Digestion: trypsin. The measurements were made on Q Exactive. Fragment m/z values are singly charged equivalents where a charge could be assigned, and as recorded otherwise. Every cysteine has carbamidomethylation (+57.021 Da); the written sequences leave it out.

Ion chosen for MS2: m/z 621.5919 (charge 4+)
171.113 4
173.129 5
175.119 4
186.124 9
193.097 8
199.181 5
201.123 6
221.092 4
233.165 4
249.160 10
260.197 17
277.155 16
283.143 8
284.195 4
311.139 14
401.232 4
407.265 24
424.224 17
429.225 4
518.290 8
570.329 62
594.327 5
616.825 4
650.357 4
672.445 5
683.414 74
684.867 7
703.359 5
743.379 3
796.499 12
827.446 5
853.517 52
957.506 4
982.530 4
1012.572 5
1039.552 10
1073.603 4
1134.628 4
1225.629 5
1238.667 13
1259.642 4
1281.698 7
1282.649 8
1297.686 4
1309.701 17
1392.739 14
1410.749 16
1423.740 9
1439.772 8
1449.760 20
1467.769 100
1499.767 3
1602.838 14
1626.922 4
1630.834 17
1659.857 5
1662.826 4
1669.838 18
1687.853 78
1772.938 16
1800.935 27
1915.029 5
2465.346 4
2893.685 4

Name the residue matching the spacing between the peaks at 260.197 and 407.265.
It works out to 147.068, which fits phenylalanine (F) (residue mass 147.068).

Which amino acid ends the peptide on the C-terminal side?
That is lysine (K).

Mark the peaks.
mz,ion
1467.769,b15
1687.853,b17
683.414,y5
570.329,y4
853.517,y7
1800.935,b18
407.265,y3
1449.760,b15-H2O
1669.838,b17-H2O
260.197,y2
1309.701,b13
424.224,internal LYF
1630.834,b16
1772.938,a18
277.155,y4-NH3^2
1410.749,b14
311.139,internal YF
1602.838,a16
1392.739,b14-H2O
1238.667,b12
796.499,y6
186.124,b2
283.143,internal YF-CO
1439.772,a15
193.097,internal GY-CO
201.123,internal SL
1659.857,a17
173.129,internal SL-CO
1012.572,b10
284.195,internal GLL
171.113,internal GL
429.225,b4
1073.603,y9
221.092,internal GY
401.232,a4
957.506,b19^2
743.379,b8

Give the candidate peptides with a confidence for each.
GKGWGGSLLRPEATGYGLLYFIK
Match probability: 99%

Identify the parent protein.
Glutamate dehydrogenase (NEMVEDRAFT_v1g169502, A7SE06), residues 199 to 221.

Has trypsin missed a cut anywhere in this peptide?
The missed-cleavage count is 1, with no cut after K2.